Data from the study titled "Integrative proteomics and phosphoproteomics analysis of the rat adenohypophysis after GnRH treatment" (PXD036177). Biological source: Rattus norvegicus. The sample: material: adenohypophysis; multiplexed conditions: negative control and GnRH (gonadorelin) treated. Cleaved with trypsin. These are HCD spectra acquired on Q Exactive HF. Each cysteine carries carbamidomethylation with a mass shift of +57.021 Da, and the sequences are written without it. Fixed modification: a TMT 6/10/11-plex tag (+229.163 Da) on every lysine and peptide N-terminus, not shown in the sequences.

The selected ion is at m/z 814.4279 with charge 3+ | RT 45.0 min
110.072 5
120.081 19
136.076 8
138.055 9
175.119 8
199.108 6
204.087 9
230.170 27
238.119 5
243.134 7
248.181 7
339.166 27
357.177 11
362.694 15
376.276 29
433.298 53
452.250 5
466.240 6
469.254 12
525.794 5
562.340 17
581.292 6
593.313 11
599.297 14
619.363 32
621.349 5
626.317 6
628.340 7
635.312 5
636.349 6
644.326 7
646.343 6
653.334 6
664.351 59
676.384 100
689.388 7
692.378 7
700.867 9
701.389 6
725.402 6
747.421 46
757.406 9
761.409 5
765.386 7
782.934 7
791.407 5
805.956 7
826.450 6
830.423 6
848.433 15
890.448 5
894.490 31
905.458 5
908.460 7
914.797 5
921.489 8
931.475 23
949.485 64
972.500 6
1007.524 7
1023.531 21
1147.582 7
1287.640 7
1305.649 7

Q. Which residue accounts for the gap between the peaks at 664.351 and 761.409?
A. A residue mass of 97.053, that of proline (P), matches the observed gap of 97.058.

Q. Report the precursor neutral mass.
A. The value is 2440.262 Da, the product of (m/z − 1.00728) and 3.

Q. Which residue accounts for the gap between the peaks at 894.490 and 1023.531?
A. It works out to 129.041, which fits glutamate (E) (residue mass 129.043).

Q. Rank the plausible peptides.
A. EFSAPSTPTGTLEFAGGEGK
Match confidence: high, 99%

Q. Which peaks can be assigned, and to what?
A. y1 at 376.28, y2 at 433.30, y3 at 562.34, y4 at 619.36, y5 at 676.38, y6 at 747.42, y7 at 894.49, y8 at 1023.53, b3 at 593.31, b4 at 664.35, b5 at 761.41, b6 at 848.43, b7 at 949.49, b9 at 1147.58, b11 at 1305.65, b4-H2O at 646.34, b6-H2O at 830.42, b7-H2O at 931.48, b11-H2O at 1287.64, a7 at 921.49, int(TP) at 199.11, int(LE) at 243.13, int(APST) at 357.18, F immonium at 120.08, tag ion at 230.17

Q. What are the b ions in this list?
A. b3, b4, b5, b6, b7, b9 and b11.

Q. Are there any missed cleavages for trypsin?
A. Zero.